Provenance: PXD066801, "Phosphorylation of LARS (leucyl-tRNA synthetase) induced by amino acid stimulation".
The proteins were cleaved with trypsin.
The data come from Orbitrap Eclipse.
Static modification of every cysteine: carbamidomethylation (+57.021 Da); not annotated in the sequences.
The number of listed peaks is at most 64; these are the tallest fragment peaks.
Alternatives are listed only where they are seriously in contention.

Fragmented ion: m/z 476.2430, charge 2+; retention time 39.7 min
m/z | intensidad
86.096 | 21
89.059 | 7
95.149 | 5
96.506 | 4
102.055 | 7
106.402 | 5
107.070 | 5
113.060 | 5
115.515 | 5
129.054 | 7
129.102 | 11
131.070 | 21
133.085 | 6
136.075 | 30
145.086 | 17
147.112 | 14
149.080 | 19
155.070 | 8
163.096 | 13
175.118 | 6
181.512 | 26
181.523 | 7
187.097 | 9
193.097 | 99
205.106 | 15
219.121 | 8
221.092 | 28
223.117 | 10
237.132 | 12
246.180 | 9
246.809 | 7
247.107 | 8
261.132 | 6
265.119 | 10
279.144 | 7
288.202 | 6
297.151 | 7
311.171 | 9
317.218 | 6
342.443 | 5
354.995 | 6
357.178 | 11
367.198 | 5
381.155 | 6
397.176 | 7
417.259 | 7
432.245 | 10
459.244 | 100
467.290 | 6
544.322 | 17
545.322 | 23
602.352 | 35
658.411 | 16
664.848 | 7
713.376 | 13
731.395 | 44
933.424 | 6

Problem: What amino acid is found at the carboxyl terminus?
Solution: Lysine, K.

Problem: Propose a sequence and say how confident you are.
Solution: GYEGIDAVK
ID confidence: 99%

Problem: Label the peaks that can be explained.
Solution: imm. L/I = 86.096, imm. E = 102.055, y_1-18 = 129.102, imm. Y = 136.075, y_1 = 147.112, a_2 = 193.097, b_2 = 221.092, y_2 = 246.180, y_3 = 317.218, int(GIDA) = 357.178, y_4 = 432.245, y_5 = 545.322, y_6 = 602.352, y_7-18 = 713.376, y_7 = 731.395

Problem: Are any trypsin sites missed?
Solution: The peptide contains none.

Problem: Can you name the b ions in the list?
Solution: b2.

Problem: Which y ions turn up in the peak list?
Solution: y1, y2, y3, y4, y5, y6 and y7.

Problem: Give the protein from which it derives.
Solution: Eukaryotic translation initiation factor 2 subunit 1 (EIF2S1, P05198), residues 201 to 209.